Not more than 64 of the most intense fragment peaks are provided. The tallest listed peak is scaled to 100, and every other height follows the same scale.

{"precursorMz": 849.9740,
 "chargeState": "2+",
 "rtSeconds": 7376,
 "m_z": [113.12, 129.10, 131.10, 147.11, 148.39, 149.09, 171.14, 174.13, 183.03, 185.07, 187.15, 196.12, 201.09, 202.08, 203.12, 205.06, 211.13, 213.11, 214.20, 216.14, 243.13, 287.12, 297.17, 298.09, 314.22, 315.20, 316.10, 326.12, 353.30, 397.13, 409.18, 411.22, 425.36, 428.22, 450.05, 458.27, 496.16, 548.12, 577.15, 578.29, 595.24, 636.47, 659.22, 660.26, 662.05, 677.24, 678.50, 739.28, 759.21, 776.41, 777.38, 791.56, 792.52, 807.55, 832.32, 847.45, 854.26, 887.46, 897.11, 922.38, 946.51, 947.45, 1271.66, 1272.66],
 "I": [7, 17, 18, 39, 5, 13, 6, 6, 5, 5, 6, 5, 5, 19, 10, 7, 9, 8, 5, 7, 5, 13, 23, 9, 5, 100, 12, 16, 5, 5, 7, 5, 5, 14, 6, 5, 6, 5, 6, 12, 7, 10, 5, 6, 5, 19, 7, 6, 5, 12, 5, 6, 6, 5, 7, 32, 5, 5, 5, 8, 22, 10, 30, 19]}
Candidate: NSLLPDIVAVVQSSRT
ID confidence: 0.99
Modified residues: none
Elemental formula: C73H127N21O25
Calculated monoisotopic mass: 1697.9312 Da
Mass error: +1.3 ppm
Intensity explained: 51%
Bonds covered: 8 of 15
Protein match: Cancer-related nucleoside-triphosphatase homolog (Ntpcr, Q9CQA9)
Observed mass: 1697.933 Da
Ion assignments:
- b3, 315.20
- y8, 847.45
- y12, 1271.66
- b3-H2O, 297.17
- y9, 946.51
- b2, 202.08
- y6, 677.24
- y12 13C, 1272.66
- b4, 428.22
- a3, 287.12
- y7, 776.41
- y5, 578.29
- y9 13C, 947.45
- y12++, 636.47
- a2, 174.13
- y6-NH3, 660.26
- b2-NH3, 185.07
- b4-NH3, 411.22
- y7 13C, 777.38

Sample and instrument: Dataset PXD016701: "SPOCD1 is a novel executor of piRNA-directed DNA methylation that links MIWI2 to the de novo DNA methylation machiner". The biological material was derived from Mus musculus. Experimental condition: material: foetal testis; time: embryonic day 16.5; genotype: Spocd1 HA-tagged (Spocd1HA/+); treatment: benzonase; extract: anti-HA immunoprecipitation. Peptides were generated by digestion with trypsin. MS2 spectra: HCD, acquired on Orbitrap Fusion Lumos. Fragment m/z values are accurate only to about 0.5.